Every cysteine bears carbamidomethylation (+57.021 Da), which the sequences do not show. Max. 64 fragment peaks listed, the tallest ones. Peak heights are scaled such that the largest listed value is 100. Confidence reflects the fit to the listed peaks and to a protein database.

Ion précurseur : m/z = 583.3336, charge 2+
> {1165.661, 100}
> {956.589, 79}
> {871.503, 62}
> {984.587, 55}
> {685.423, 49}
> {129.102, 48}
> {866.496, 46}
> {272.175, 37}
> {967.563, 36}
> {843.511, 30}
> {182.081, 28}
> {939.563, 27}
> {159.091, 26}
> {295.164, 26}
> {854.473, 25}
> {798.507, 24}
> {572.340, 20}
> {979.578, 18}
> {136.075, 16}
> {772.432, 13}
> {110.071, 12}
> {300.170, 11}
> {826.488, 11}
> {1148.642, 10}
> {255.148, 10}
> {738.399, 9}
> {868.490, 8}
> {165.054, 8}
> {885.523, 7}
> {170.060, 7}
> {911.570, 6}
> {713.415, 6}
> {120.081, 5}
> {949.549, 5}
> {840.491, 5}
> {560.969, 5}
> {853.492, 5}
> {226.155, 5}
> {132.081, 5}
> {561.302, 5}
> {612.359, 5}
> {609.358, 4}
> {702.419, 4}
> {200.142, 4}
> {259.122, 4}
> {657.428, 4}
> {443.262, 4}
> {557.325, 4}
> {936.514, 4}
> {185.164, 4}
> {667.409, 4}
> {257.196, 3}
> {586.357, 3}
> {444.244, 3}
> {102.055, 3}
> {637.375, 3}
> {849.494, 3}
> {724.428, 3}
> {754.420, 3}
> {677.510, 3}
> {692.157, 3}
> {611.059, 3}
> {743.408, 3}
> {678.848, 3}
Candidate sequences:
#1 WLKKSEVLY	99%
Modifications: none
Calculated monoisotopic mass: 1164.6543 Da
Precursor mass error: -1.4 ppm
Cleavages seen: 6 of 8
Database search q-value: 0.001
Measured neutral mass: 1164.653 Da
Residues whose order the peaks leave open: K4-E6
Fragment assignments: {"102.06": "Imm-E", "136.08": "Imm-Y", "159.09": "Imm-W", "182.08": "y1", "257.20": "int(KK)", "272.18": "a2", "295.16": "y2", "300.17": "b2", "444.24": "int(KSEV)", "738.40": "y6", "754.42": "b6-H2O", "772.43": "b6", "843.51": "a7", "853.49": "b7-H2O", "854.47": "b7-NH3", "866.50": "y7", "871.50": "b7", "956.59": "a8", "967.56": "b8-NH3", "979.58": "y8", "984.59": "b8", "1165.66": "p"}

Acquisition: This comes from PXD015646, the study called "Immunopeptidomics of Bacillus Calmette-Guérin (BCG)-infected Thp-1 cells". Recorded for this sample: organism: Homo sapiens infected with Mycobacterium bovis BCG; strain: THP-1; material: macrophage-like cells (PMA-differentiated); treatment: infection with BCG-GFP; extract: HLA class I-bound peptides (W6/32 immunoprecipitation); fraction: pooled even HPLC fractions. The peptides went into the measurement without being digested by a protease. MS instrument: Orbitrap Fusion Lumos.